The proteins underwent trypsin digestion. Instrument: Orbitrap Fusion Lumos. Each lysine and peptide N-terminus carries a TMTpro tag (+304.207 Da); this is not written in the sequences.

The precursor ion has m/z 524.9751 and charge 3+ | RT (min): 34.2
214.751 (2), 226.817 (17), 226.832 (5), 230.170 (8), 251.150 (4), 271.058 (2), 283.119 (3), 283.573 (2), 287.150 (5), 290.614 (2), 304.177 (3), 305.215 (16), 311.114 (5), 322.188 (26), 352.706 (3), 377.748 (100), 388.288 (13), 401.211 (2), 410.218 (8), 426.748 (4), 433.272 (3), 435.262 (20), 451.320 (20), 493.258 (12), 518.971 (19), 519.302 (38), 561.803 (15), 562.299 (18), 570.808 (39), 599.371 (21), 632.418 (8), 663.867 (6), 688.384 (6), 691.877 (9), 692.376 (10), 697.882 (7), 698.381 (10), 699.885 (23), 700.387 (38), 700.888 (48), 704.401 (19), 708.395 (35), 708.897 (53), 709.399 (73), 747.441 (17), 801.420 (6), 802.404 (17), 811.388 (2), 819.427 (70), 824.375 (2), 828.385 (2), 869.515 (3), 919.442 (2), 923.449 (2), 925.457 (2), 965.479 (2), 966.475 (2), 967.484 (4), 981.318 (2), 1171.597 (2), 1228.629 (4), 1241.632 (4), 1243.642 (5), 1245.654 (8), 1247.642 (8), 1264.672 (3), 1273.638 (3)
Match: QRDDFRK
Reliability: very likely, 85%
Formula: C56[13C]14H115N17[15N]4O19
Ions assigned: y3++ at 377.748; b4 at 819.427; prec-NH3+++ at 519.302; y4++ at 435.262; y1 at 451.320; prec-H2O+++ at 518.971; b3 at 704.401; b6++ isotope at 562.299; b4-NH3 at 802.404; tag ion at 305.215; b6++ at 561.803; b4++ at 410.218; b4-H2O at 801.420; y4-NH3++ at 426.748; b1 at 433.272; b3++ at 352.706; y4 at 869.515; b4-H2O++ at 401.211